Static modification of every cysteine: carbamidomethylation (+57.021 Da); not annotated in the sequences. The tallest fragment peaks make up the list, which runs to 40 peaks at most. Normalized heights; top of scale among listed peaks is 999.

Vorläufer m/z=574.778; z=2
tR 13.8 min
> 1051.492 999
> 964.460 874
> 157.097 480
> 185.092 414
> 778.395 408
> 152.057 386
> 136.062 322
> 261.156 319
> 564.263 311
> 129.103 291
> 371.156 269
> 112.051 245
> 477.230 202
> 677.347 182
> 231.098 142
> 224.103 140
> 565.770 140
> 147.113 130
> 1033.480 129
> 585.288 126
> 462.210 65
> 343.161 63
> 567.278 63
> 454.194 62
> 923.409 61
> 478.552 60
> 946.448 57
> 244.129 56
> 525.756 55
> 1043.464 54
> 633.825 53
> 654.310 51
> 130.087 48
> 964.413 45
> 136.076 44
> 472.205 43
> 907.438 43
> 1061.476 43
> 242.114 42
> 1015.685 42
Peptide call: PSGETLSSENK
Confidence: 0.99
Explained intensity: 80% | Neutral mass: 1147.541 Da
Fragment matches:
129.103,y1-H2O
130.087,y1-NH3
147.113,y1
157.097,a2
185.092,b2
224.103,b3-H2O
231.098,ET internal
242.114,b3
244.129,y2-NH3
261.156,y2
343.161,a4
371.156,b4
454.194,b5-H2O
472.205,b5
477.230,y4
564.263,y5
565.770,precursor-H2O 2+
567.278,b6-H2O
585.288,b6
654.310,b7-H2O
677.347,y6
778.395,y7
907.438,y8
946.448,y9-H2O
964.460,y9
1033.480,y10-H2O
1051.492,y10

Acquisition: Derived from Homo sapiens. Conditions of this sample: strain: SH-SY5Y; material: cells; genotype: tetracycline-inducible TrkA expression, induced; treatment: NGF with and without cycloheximide, unstimulated control (SILAC mix); method: Q Exactive, triple SILAC labelling; extract: phosphopeptides, SCX fractionation and TiO2 enrichment; silac time points: 0 min, 120 min, 120 min with cycloheximide; fraction: SCX S03_S04_S05_S06. Fragmentation: HCD.